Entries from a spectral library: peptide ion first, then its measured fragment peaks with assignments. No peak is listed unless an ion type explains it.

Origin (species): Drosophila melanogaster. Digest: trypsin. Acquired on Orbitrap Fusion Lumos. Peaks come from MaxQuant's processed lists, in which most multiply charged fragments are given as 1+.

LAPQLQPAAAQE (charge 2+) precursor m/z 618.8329
(148.060 172) = y1,
(240.134 215) = internal PAA,
(258.108 404) = y2-H2O,
(259.093 490) = y2-NH3,
(276.119 285) = y2,
(311.171 362) = internal PAAA,
(330.130 143) = y3-NH3,
(339.204 495) = internal PQL,
(342.177 218) = internal AAAQ,
(410.239 231) = b4,
(439.231 270) = internal PAAAQ,
(467.262 810) = internal PQLQ,
(523.323 116) = b5,
(586.284 999) = y6,
(623.386 123) = a6,
(651.381 370) = b6,
(961.547 127) = b10
Confidence: 0.99